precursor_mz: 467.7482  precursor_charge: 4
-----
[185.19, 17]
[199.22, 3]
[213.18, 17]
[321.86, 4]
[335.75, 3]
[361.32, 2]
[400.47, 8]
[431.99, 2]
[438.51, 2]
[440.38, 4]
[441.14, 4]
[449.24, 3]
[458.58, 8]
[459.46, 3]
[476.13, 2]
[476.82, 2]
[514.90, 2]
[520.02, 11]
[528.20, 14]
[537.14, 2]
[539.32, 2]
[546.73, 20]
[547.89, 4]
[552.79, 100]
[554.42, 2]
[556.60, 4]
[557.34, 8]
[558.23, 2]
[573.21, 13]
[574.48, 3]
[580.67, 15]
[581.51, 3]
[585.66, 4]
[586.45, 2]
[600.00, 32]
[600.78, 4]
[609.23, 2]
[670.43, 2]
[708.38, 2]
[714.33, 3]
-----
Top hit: LVGGDN(deam)LC(cam)SGRLEVLHK
P(correct): 95%
Chemical formula: C79H134N24O26S | Calculated monoisotopic mass: 1866.9622 Da | Bond coverage: 5 of 16 | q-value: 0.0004 | Protein match: CD5 antigen-like (CD5L, O43866) | Taxon: Homo sapiens | Residues the ladder does not order: L1-V2, G3-N6, S9-V14, L15-K17
Ion assignments: 199.22 -> y3^2 +LHK; 520.02 -> y9^2; 600.00 -> y10^2 +C(cam); 552.79 -> y15^3; 213.18 -> b2 +LV; 557.34 -> b6; 670.43 -> b7 +L; 546.73 -> y15-H2O^3; 539.32 -> b6-H2O; 185.19 -> a2; 558.23 -> b6+i

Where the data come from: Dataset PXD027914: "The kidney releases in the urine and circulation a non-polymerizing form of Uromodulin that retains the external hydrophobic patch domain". The sample comes from Homo sapiens. The sample: method: Orbitrap Fusion Lumos, trypsin digest, CID. Proteolysis: trypsin. Dissociation method: CID. The fragment scans are low resolution (about ±0.5 m/z).